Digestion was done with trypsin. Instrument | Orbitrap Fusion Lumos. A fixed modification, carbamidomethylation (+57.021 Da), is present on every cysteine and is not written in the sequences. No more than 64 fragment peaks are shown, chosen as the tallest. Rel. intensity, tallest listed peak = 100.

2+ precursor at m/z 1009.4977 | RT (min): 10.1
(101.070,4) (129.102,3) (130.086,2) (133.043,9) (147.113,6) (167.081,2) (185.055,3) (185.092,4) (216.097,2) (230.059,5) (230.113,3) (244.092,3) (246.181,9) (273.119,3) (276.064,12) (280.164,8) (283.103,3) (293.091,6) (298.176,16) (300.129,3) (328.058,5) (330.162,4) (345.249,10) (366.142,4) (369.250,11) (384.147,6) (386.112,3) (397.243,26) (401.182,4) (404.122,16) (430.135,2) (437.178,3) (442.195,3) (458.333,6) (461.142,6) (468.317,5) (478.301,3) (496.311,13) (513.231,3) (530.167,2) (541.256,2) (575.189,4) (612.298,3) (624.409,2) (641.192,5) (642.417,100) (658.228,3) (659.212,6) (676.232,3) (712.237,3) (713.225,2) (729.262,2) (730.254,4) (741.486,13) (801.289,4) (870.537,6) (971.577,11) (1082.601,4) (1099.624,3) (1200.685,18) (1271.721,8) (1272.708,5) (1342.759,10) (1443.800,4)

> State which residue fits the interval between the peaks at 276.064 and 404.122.
With a residue mass of 128.059, glutamine (Q) matches the gap of 128.058.

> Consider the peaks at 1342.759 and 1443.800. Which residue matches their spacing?
The gap equals 101.041 and corresponds to threonine (T), which has a residue mass of 101.048.

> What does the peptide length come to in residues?
19 residues long.

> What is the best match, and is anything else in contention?
* CDQGNTAATQTEVPSLVVK	confident, 99%

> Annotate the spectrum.
147.113	y1
246.181	y2
345.249	y3
458.333	y4
642.417	y6
741.486	y7
870.537	y8
971.577	y9
1099.624	y10
1200.685	y11
1271.721	y12
1342.759	y13
1443.800	y14
276.064	b2
404.122	b3
461.142	b4
575.189	b5
676.232	b6
129.102	y1-H2O
130.086	y1-NH3
624.409	y6-H2O
1082.601	y10-NH3
386.112	b3-H2O
658.228	b6-H2O
659.212	b6-NH3
729.262	b7-H2O
730.254	b7-NH3
801.289	b8-NH3
133.043	a1
167.081	int(PS-H2O)
185.092	int(PS)
216.097	int(NT)
230.113	int(TQ)
244.092	int(DQ)
273.119	int(GNT)
280.164	int(PSL-H2O)
298.176	int(PSL)
300.129	int(QGN)
397.243	int(VPSL)
496.311	int(PSLVV)
101.070	Q immonium

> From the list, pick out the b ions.
b2, b3, b4, b5 and b6.